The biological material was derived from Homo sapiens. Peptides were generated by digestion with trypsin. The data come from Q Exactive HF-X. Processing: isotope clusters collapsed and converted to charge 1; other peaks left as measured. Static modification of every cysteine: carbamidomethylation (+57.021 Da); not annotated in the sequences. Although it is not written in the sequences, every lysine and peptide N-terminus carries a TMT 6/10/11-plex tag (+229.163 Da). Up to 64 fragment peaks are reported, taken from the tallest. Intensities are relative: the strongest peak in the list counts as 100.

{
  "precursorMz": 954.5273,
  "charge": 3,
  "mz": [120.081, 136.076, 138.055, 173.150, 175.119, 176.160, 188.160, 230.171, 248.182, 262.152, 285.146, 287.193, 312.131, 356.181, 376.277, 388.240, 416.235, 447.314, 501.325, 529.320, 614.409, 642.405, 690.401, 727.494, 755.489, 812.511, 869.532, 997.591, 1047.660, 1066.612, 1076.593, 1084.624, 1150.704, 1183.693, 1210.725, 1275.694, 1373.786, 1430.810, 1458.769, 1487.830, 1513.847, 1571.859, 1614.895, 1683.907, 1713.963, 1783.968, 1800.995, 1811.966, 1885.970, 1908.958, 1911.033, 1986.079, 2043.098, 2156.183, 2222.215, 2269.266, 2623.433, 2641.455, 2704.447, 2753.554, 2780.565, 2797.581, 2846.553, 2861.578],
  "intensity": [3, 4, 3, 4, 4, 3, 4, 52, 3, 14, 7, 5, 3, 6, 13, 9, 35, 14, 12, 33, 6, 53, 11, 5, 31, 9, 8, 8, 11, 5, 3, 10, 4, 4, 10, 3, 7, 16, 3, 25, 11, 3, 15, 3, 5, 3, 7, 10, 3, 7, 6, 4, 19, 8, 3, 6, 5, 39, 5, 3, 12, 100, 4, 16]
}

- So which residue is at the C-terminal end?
  Lysine (K).

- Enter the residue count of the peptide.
  20 residues long.

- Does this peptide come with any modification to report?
  Yes, this peptide has oxidation on M12.

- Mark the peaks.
  b4 642.405; whole tag 230.171; b2 416.235; b3 529.320; b5 755.489; y15-CH4SO 2043.098; y8 1430.810; prec 2861.578; y10-CH4SO 1614.895; y2 447.314; y1 376.277; a3 501.325; y9-CH4SO 1513.847; y4 690.401; y5 1047.660; y6 1210.725; b9 1084.624; b6 812.511; a2 388.240; b7 869.532; y16-CH4SO 2156.183; b8 997.591; y12-CH4SO 1800.995; y7 1373.786; a4 614.409; y17-CH4SO 2269.266; b9-H2O 1066.612; b1 287.193; y11-CH4SO 1713.963; a5 727.494; y14-CH4SO 1986.079; b10 1183.693; imm(Y) 136.076

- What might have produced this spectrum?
  GEILIGGQSVTM(+15.99)GYYKNEAK (0.99)

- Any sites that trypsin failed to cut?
  Yes; the enzyme missed 1, after K16.

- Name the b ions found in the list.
  b1, b2, b3, b4, b5, b6, b7, b8, b9 and b10.